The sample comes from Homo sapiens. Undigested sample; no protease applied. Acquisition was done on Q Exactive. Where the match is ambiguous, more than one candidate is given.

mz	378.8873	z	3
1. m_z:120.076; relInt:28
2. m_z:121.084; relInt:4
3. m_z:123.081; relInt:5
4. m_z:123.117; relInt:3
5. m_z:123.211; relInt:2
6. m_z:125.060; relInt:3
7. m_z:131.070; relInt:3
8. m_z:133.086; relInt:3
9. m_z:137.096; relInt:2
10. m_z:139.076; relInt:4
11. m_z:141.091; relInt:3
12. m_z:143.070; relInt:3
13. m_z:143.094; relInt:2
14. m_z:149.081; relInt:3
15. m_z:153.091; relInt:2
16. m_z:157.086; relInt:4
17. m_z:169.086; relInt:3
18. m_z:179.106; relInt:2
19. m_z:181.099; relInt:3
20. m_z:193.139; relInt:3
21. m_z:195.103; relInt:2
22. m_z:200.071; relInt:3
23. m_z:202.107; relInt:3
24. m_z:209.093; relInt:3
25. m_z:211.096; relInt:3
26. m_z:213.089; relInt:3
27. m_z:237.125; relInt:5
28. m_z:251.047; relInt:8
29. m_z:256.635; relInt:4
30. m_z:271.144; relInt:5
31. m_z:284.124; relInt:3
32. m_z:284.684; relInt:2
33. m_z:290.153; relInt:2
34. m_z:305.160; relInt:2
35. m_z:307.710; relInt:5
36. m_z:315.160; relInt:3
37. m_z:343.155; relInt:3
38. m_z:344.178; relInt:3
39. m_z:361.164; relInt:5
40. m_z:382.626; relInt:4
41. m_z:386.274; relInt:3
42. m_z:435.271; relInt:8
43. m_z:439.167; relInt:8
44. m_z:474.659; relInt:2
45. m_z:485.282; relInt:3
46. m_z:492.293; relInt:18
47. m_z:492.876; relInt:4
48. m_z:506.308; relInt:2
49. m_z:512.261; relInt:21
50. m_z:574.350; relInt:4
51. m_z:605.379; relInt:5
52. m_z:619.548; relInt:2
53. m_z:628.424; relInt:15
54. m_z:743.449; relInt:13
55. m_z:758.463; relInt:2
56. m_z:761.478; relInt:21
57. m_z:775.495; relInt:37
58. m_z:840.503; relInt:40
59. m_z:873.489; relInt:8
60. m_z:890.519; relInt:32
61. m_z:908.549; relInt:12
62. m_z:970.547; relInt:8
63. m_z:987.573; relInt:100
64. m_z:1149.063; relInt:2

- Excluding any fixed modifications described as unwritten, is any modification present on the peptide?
  No.

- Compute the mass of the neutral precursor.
  A neutral mass of 1133.640 Da follows from (m/z − 1.00728) × 3.

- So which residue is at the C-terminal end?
  F, phenylalanine.

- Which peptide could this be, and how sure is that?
  EPFRLGIRF, 0.99

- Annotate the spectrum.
  512.261 b4-H2O | 761.478 y6 | 492.293 y4 | 908.549 y7 | 435.271 y3 | 605.379 y5 | 256.635 b4-H2O(2+) | 209.093 b2-H2O | 485.282 b8(2+) | 305.160 y2-NH3

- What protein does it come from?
  Acylamino-acid-releasing enzyme (APEH, P13798), residues 266 to 274.

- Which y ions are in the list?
  y3, y4, y5, y6 and y7.

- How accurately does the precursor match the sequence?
  Compared with the calculated m/z (378.8855), the error amounts to +4.8 ppm.